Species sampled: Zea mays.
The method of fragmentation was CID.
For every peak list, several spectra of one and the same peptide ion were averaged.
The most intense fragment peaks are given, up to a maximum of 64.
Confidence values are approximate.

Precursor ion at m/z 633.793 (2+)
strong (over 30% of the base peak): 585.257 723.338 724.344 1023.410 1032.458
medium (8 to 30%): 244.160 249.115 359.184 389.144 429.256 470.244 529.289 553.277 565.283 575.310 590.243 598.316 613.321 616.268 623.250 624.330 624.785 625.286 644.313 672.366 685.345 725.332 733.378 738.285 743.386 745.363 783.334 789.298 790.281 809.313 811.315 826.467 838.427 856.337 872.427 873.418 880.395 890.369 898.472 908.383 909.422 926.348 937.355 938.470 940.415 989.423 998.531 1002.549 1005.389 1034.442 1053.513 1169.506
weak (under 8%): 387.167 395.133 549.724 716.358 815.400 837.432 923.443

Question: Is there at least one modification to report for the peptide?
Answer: Yes; carbamidomethylation on C3.

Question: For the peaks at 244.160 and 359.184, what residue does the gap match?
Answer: The spacing of 115.024 matches aspartate (D), whose residue mass is 115.027.

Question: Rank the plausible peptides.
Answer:
- PHC(+57.02)EVDAVDPK (0.99)

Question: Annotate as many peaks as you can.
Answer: {"y2": 244.160, "y3": 359.184, "int. C(+57.02)EV": 389.144, "b3": 395.133, "y5": 529.289, "y10²⁺": 585.257, "b5": 623.250, "prec-H2O²⁺": 624.785, "prec-NH3²⁺": 625.286, "y6": 644.313, "b6": 738.285, "y7": 743.386, "b7": 809.313, "y8": 872.427, "y8 13C": 873.418, "a8": 880.395, "b8-H2O": 890.369, "b8": 908.383, "b9-H2O": 1005.389, "b9": 1023.410, "y9": 1032.458, "y10": 1169.506}

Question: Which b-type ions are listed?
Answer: b3, b5, b6, b7, b8 and b9.

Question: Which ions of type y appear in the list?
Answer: y2, y3, y5, y6, y7, y8, y9 and y10.

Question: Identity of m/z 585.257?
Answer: m/z 585.257, ion y10²⁺, the last 10 residues (HCEVDAVDPK), charge 2+.